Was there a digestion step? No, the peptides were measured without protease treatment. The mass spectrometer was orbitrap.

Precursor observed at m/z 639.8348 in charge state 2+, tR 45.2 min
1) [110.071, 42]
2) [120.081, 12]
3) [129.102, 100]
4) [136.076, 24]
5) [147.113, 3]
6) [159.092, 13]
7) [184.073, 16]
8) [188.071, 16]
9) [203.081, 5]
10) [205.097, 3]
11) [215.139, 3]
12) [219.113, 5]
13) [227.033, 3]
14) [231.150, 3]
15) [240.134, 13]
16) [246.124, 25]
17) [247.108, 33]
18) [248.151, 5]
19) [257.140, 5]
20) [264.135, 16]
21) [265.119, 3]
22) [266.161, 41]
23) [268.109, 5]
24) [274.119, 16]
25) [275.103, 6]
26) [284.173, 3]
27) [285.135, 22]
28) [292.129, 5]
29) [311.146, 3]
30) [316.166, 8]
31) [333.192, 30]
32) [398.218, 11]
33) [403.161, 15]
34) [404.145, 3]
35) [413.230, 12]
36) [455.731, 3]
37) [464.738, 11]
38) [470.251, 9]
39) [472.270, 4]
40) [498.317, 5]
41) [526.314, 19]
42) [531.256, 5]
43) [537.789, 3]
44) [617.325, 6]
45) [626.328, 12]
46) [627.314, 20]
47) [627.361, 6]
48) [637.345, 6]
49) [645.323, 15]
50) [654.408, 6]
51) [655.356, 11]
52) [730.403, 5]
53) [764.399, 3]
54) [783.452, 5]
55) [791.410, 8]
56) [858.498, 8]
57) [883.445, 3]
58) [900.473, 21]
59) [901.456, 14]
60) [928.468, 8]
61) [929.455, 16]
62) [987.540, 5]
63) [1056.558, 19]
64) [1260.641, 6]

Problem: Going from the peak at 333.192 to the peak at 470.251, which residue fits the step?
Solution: Measured gap 137.059 versus residue mass 137.059: a match to histidine (H).

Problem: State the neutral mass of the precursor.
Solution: Using (m/z − 1.00728) × 2, the mass is 1277.655 Da.

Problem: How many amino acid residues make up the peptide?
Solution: A total of 9 residues.

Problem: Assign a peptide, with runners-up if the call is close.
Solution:
- QYEKLFHKW | 0.99

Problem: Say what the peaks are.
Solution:
- imm. H, 110.071
- imm. F, 120.081
- imm. Y, 136.076
- imm. W, 159.092
- y1, 205.097
- a2, 264.135
- b2-H2O, 274.119
- b2-NH3, 275.103
- b2, 292.129
- y2-NH3, 316.166
- y2, 333.192
- int(LFH), 398.218
- b3-H2O, 403.161
- b3-NH3, 404.145
- int(FHK), 413.230
- b7-H2O++, 464.738
- y3, 470.251
- int(KLFH), 526.314
- b4-H2O, 531.256
- b8++, 537.789
- y4, 617.325
- b5-NH3, 645.323
- y5, 730.403
- b6-H2O, 791.410
- y6, 858.498
- b7-H2O, 928.468
- b7-NH3, 929.455
- y7, 987.540
- b8-H2O, 1056.558

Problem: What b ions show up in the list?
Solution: b2 and b8.

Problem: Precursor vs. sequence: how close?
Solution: Compared with the calculated m/z (639.8351), the error amounts to -0.5 ppm.

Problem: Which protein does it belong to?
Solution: Origin recognition complex subunit 2 (ORC2, Q13416), residues 293 to 301.